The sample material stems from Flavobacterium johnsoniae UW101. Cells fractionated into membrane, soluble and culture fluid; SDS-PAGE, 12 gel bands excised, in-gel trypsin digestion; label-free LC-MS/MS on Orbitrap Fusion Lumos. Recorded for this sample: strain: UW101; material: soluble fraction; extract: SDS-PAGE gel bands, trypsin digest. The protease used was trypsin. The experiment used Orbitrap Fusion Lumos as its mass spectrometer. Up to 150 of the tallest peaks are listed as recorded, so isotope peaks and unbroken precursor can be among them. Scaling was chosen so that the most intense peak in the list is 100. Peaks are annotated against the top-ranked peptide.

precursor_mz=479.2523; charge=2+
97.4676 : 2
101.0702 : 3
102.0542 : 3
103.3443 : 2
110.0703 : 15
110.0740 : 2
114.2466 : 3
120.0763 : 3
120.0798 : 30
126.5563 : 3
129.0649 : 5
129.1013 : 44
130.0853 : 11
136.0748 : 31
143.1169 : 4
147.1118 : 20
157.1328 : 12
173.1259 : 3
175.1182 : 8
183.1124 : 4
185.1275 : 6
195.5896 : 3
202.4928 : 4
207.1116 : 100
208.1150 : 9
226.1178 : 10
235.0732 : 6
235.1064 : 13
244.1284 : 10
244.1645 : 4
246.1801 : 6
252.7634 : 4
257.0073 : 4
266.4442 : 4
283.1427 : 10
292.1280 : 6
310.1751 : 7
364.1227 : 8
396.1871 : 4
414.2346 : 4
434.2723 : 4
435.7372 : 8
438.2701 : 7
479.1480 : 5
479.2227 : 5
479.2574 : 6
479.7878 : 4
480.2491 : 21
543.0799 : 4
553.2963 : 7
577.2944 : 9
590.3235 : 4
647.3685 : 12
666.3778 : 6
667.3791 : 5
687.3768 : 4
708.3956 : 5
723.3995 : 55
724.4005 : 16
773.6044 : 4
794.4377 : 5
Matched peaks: 147.1118 y1 +K, 310.1751 y2 +Y, 438.2701 y3 +K, 553.2963 y4 +D, 666.3778 y5 +L, 723.3995 y6 +G, 435.7372 y7++ +F, 235.1064 b2 +SF, 292.1280 b3 +G, 129.1013 y1-H2O, 130.0853 y1-NH3, 207.1116 a2, 244.1284 int. DK, 414.2346 int. GLDK, 120.0798 imm. F, 136.0748 imm. Y, 208.1150 a2 isotope, 724.4005 y6 isotope
Sequences that fit:
* SFGLDKYK: 99%
Mods: none
Chemical formula: C45H68N10O13
Theoretical neutral mass: 956.4967 Da
Precursor mass error: -7.0 ppm
Explained intensity: 61%
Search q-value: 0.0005
Measured neutral mass: 956.490 Da
Order not shown by the fragments: none